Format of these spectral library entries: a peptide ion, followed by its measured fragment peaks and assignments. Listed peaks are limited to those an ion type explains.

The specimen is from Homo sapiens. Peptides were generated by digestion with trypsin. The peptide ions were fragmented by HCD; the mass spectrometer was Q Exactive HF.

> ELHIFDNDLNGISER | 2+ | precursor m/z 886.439
120.08 2 imm F
175.12 10 y1
215.14 5 a2
223.16 20 internal-LH-CO
251.15 23 internal-LH
304.16 2 y2
362.18 35 b3-H2O
364.23 2 internal-LHI
380.19 100 b3
391.19 12 y3
465.28 6 a4
475.27 10 b4-H2O
493.28 21 b4
504.28 2 y4
513.24 3 internal-HIFD
561.30 6 y5
622.33 2 b5-H2O
640.35 5 b5
675.34 7 y6
737.36 3 b6-H2O
755.37 3 b6
756.86 4 y13-NH3^2
765.37 28 y13^2
788.43 20 y7
821.91 2 y14^2
877.43 13 precursor-H2O^2
903.45 6 y8
966.43 2 b8-H2O
984.44 3 b8
1000.47 2 y9-NH3
1017.50 22 y9
1097.52 2 b9
1115.50 2 y10-NH3
1132.52 28 y10
1261.58 2 y11-H2O
1262.57 6 y11-NH3
1279.59 96 y11
1375.66 2 y12-NH3
1392.68 36 y12
1529.74 3 y13
Confidence: 0.99